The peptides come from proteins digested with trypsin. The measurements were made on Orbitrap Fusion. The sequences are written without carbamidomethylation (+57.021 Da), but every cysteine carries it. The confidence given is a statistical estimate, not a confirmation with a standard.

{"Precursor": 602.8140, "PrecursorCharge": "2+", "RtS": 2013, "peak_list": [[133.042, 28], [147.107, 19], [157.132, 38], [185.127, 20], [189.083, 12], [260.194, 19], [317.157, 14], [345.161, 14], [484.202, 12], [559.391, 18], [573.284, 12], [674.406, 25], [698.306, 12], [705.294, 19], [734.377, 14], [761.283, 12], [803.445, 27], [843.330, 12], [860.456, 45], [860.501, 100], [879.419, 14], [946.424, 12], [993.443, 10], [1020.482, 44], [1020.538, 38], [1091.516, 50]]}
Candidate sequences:
1) IACGEDSLVIK [near certain]
Modified residues: only the fixed ones; Elemental formula: C51H89N13O18S; Precursor error: -2.9 ppm; Intensity explained: 53%; Bonds covered: 7 of 10; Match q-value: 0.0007; Measured neutral mass: 1203.613 Da
Annotated peaks: 1091.516: y10, 860.456: y8, 1020.482: y9, 157.132: a2, 133.042: imm C(cam), 803.445: y7, 674.406: y6, 185.127: b2, 260.194: y2, 559.391: y5, 317.157: a3, 345.161: b3